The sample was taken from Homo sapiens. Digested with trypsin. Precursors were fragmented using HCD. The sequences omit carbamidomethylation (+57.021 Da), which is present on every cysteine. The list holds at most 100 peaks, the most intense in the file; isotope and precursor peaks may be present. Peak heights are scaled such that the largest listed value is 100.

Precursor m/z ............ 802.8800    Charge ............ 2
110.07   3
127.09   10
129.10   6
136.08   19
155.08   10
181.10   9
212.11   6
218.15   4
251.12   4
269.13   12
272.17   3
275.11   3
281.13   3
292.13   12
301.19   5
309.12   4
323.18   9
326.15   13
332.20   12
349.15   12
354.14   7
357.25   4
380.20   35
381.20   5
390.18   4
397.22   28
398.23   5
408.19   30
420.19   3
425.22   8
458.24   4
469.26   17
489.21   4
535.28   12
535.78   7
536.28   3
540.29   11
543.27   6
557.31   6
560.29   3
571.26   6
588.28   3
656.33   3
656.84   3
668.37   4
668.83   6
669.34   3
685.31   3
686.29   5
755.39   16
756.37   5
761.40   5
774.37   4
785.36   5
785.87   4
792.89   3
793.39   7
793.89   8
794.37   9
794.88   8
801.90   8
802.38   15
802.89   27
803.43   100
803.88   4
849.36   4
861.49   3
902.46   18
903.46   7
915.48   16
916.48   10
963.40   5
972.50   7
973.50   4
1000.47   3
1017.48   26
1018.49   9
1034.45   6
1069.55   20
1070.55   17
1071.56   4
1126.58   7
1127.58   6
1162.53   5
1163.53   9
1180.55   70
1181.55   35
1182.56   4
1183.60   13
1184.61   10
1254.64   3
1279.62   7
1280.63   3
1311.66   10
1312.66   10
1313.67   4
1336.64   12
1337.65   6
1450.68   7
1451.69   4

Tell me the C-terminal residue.
Residue: lysine (K).

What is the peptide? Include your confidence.
GPNGVYDFSQAHNAK - 99%

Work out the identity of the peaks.
- imm. H, 110.07
- a2, 127.09
- y1-H2O, 129.10
- imm. Y, 136.08
- b2, 155.08
- internal PN, 212.11
- y2, 218.15
- b3-H2O, 251.12
- b3, 269.13
- b4-NH3, 309.12
- b4, 326.15
- y3, 332.20
- a5, 397.22
- a5 13C, 398.23
- b5-NH3, 408.19
- b5, 425.22
- y4, 469.26
- y5, 540.29
- a6, 560.29
- b6-NH3, 571.26
- b6, 588.28
- y12²⁺, 668.83
- b13-H2O²⁺, 685.31
- y7, 755.39
- y14²⁺, 774.37
- p-H2O²⁺, 793.89
- p-NH3²⁺, 794.37
- p-NH3²⁺ 13C, 794.88
- p²⁺, 802.89
- y8, 902.46
- y8 13C, 903.46
- y9, 1017.48
- y9 13C, 1018.49
- y10-H2O, 1162.53
- y10-NH3, 1163.53
- y10, 1180.55
- y10 13C, 1181.55
- y10 13C2, 1182.56
- y11, 1279.62
- y11 13C, 1280.63
- y12, 1336.64
- y12 13C, 1337.65
- y13, 1450.68
- y13 13C, 1451.69

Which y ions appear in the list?
y2, y3, y4, y5, y7, y8, y9, y10, y11, y12, y13 and y14.

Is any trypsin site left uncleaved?
Missed sites: 0.

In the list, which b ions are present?
b2, b3, b4, b5 and b6.